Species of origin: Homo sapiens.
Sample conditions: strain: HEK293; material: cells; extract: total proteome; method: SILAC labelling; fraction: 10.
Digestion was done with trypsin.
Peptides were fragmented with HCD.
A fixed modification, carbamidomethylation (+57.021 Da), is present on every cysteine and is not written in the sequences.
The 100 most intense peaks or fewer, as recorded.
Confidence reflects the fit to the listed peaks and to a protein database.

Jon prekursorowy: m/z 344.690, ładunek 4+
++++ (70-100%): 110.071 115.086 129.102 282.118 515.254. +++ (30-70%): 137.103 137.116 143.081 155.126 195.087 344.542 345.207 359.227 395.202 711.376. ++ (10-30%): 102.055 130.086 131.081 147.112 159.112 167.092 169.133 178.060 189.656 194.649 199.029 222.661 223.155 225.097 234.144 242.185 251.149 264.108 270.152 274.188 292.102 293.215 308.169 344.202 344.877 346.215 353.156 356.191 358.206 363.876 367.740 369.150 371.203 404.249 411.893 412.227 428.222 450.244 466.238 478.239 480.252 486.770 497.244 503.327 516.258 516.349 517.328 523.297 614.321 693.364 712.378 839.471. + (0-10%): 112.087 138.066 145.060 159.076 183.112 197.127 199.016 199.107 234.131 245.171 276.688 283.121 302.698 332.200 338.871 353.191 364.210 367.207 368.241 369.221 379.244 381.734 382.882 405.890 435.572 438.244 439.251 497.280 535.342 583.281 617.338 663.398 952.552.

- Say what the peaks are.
  Imm-H = 110.071, a2 = 115.086, y1-18 = 129.102, y1-17 = 130.086, b2 = 143.081, y1 = 147.112, y2 = 234.144, int. SGH-18 = 264.108, int. SGH = 282.118, int. SGH M+1 = 283.121, int. GHL = 308.169, int. ASGH = 353.156, y3-18 = 353.191, y7(2+) = 356.191, y10(3+) = 363.876, y10(3+) M+1 = 364.210, int. SGHS = 369.150, y3 = 371.203, int. HLK = 379.244, y11(3+) = 382.882, int. SGHL = 395.202, y12(3+) = 411.893, y12(3+) M+1 = 412.227, y4 = 428.222, y13(3+) = 435.572, int. PVSGH = 478.239, y5-18 = 497.244, y5 = 515.254, y5 M+1 = 516.258, y6 = 614.321, y12(2+) = 617.338, y7-18 = 693.364, y7 = 711.376, y7 M+1 = 712.378, y8 = 839.471, y9 = 952.552

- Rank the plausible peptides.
  1) AASGHLKPVSGHSK, 99%